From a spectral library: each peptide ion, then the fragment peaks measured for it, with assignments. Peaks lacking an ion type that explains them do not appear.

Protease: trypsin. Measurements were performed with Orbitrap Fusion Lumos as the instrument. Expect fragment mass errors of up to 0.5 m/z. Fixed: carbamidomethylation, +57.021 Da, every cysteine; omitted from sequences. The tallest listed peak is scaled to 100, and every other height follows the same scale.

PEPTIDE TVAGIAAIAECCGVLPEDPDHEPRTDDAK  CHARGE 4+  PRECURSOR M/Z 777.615
[173.1,13] a2
[272.2,3] b3
[329.3,3] b4
[333.2,3] y3
[414.4,5] a5
[424.4,5] b5-H2O
[442.3,3] b5
[495.4,3] b6-H2O
[513.4,3] b6
[541.5,12] y14^3
[566.4,8] b7-H2O
[584.4,7] b7
[641.1,24] y11^2
[679.5,5] b8-H2O
[697.5,11] b8
[768.6,5] b9
[784.4,3] y7-H2O
[802.5,24] y7
[811.6,100] y14^2
[868.2,44] y15^2
[897.6,2] b10
[931.5,3] y8
[946.2,26] y17^2
[1026.2,18] y18^2
[1068.6,13] y9
[1106.2,16] y19^2
[1170.8,16] y20^2
[1206.3,25] y21^2
[1262.9,12] y22^2
[1280.7,32] y11
[1298.3,8] y23^2
[1395.7,4] y12
[1621.8,18] y14
[1734.9,5] y15
ID confidence: confident, 99%

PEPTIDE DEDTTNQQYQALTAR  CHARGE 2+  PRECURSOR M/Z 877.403
[175.2,7] y1
[217.1,15] a2
[245.2,14] b2
[246.2,9] y2
[332.2,6] a3
[347.2,36] y3
[360.2,12] b3
[443.2,14] b4-H2O
[460.3,30] y4
[461.2,13] b4
[531.4,38] y5
[544.2,14] b5-H2O
[659.4,41] y6
[804.5,18] y7-H2O or b7
[822.5,92] y7
[933.5,14] y8-NH3
[950.5,79] y8
[1060.7,6] y9-H2O
[1061.7,20] y9-NH3
[1078.6,77] y9
[1175.6,20] y10-NH3
[1192.7,100] y10
[1276.7,18] y11-NH3
[1293.7,59] y11
[1394.9,13] y12
[1509.8,8] y13
ID confidence: confident, 99%

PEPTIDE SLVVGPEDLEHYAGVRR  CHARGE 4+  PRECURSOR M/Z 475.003
[173.1,14] a2
[201.1,12] b2
[300.2,5] b3
[361.3,3] y6^2
[429.8,6] y7^2
[481.5,45] y12^3
[494.6,14] y8^2
[500.5,31] y13^3
[533.6,6] y14^3
[551.0,19] y9^2
[608.6,31] y10^2
[663.8,4] y11-H2O^2
[673.1,36] y11^2
[721.6,18] y6 or y12^2
[750.1,100] y13^2
[799.6,12] y14^2
ID confidence: confident, 99%

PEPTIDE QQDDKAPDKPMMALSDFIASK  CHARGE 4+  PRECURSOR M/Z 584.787
[234.1,9] y2
[240.2,6] b2-NH3
[305.2,14] y3
[418.4,13] y4
[470.2,12] b4-NH3
[565.4,28] y5
[566.5,12] y5 M+1
[580.4,14] precursor-H2O^4
[597.4,12] b5-H2O
[680.5,31] y6
[684.6,15] b12-H2O^2
[686.3,7] b6
[693.6,8] b12^2
[711.1,12] y13-H2O^2
[720.1,54] y13^2
[755.4,6] a7
[767.5,100] y7
[826.0,36] y15^2
[852.5,41] y16-H2O^2
[880.5,40] y8
[886.6,12] b16^2
[898.6,7] b8
[951.6,26] y9
[1082.6,7] y10
[1310.8,12] y12
ID confidence: confident, 99%